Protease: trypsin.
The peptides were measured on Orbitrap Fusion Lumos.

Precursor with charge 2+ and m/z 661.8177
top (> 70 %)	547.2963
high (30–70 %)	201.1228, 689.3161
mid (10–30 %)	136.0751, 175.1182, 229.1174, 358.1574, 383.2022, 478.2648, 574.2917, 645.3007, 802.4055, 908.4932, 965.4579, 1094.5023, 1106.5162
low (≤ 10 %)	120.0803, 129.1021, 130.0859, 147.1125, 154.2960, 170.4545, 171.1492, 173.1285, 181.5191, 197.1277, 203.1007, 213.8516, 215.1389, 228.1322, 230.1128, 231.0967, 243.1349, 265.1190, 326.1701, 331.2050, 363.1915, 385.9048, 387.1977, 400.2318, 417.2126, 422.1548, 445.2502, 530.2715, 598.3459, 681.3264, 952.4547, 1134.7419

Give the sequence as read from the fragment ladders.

The precursor, m/z 661.8177 with charge state 2+, has neutral mass 1321.621 Da.

The y ions, taken from the C-terminus, build up from water plus a proton (19.018):
y1 175.1182: +156.1004 = R
y 331.2050: +156.0868 = maybe R, or G + V; order not shown
y 445.2502: +114.0452 = N
y 574.2917: +129.0415 = E
y 689.3161: +115.0244 = D
y 802.4055: +113.0894 = L/I
y 965.4579: +163.0524 = Y
y 1094.5023: +129.0444 = E
Delta (MH+ - last y): 228.13 = maybe D + L/I, or E + V; order not shown

We read the b series from the N-terminus, starting from a proton (1.007):
b2 229.1174: +228.1101 = maybe D + L/I, or E + V, or M + P; order not shown
b3 358.1574: +129.0400 = E

So far the sequence reads {228.1101}EYLDEN{156.0868}R, with masses in place of the unread parts. L = Leu or Ile.

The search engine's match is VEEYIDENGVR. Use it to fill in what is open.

Gap 228.1101 -> VE (228.111)
Gap 156.0868 -> GV (156.090)
Total: 1321.615 Da calculated, 1321.621 Da from the precursor.

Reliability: confident, 99%
What each peak is:
  175.1182 y1
  331.2050 y3
  445.2502 y4
  574.2917 y5
  689.3161 y6
  802.4055 y7
  965.4579 y8
  1094.5023 y9
  229.1174 b2
  358.1574 b3
  201.1228 a2
  422.1548 internal EEY
  136.0751 imm. Y